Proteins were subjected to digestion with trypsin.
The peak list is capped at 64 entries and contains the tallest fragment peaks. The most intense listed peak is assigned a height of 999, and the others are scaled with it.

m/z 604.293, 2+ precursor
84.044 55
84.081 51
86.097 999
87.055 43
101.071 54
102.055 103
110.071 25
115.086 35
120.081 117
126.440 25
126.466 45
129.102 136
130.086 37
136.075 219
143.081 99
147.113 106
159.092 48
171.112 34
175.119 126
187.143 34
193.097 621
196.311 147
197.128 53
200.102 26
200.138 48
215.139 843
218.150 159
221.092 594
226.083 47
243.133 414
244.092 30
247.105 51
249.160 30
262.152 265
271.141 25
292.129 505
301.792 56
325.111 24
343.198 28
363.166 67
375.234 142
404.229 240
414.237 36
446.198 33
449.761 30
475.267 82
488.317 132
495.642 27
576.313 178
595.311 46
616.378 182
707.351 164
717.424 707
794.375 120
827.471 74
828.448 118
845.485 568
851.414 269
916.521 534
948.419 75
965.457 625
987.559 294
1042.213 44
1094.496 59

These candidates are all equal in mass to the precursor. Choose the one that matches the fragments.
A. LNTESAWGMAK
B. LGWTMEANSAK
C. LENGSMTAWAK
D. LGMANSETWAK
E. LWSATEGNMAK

C, namely LENGSMTAWAK. b and y ions with a match: 3 for A, 4 for B, 11 for C, 5 for D and 3 for E.

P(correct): 0.99
Fragment annotation: {"84.044": "imm(E-H2O)", "84.081": "imm(K-NH3)", "86.097": "imm(L/I)", "87.055": "imm(N)", "102.055": "imm(E)", "129.102": "y(1)-H2O", "130.086": "y(1)-NH3", "147.113": "y(1)", "159.092": "imm(W)", "200.138": "y(2)-H2O", "215.139": "a(2)", "218.150": "y(2)", "243.133": "b(2)", "404.229": "y(3)", "475.267": "y(4)", "576.313": "y(5)", "707.351": "y(6)", "794.375": "y(7)", "851.414": "y(8)", "948.419": "y(9)-NH3", "965.457": "y(9)", "1094.496": "y(10)"}
Probably mixed in: GYAAQTQLLSR, 2+, precursor 604.33. Ions: y(1) 175.119, b(2) 221.092, y(2) 262.152, b(3) 292.129, b(4) 363.166, y(3) 375.234, y(4) 488.317, y(5) 616.378, y(6) 717.424, y(7) 845.485, y(8) 916.521, y(9) 987.559